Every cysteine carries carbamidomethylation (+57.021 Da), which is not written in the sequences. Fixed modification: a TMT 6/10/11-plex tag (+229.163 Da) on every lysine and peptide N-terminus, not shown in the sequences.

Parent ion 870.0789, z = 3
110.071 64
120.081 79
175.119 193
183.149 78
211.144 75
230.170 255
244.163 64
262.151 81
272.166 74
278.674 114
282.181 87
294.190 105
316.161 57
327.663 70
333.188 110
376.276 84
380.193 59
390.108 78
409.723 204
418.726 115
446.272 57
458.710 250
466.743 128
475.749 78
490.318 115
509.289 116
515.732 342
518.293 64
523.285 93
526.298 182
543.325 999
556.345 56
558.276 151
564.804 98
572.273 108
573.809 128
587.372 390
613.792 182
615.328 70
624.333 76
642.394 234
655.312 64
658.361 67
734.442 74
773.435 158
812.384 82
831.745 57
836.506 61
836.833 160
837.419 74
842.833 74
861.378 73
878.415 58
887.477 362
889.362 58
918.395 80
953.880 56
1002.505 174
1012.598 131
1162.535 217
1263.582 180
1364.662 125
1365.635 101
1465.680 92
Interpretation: TRS(+79.97)FDNLTTTCDNMVPLASR (0.80); T(+79.97)RSFDNLTTTCDNMVPLASR (0.20)
Fragment matches for the leading candidate:
y_5 543.325
y_8 887.477
b_6++ 515.732
cleaved tag 230.170
b_5++ 458.710
y_6 642.394
y_10 1162.535
b_5-H3PO4++ 409.723
y_1 175.119
y_5-NH3 526.298
b_8-H2O++ 613.792
y_11 1263.582
y_9 1002.505
y_7 773.435
b_8-H3PO4++ 573.809
b_6-H3PO4++ 466.743
b_3-H3PO4++ 278.674
y_3 333.188
b_7++ 572.273
b_7-H3PO4++ 523.285
y_13 1465.680
PLA internal 282.181
b_12-H3PO4++ 812.384
y_2 262.151
b_13++ 918.395
Imm-F 120.081
CDN internal 390.108
PL-CO internal 183.149
b_9-H3PO4++ 624.333
PL internal 211.144
p-H3PO4+++ 837.419
y_5++ 272.166
b_12++ 861.378
b_3++ 327.663
b_2++ 244.163
y_4 446.272
y_3-NH3 316.161
b_3-H3PO4 556.345

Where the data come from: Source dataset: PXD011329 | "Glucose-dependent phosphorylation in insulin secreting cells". Organism: Rattus norvegicus. Recorded for this sample: strain: INS-1E; material: cell lysate; medium: Krebs-Ringer bicarbonate HEPES buffer; extract: TiO2 phosphopeptide-enriched; multiplexed conditions: high glucose 16.7 mM and low glucose 2.5 mM at 5, 30 and 60 min. Proteolytic enzyme: trypsin. The measurements were made on LTQ Orbitrap Elite.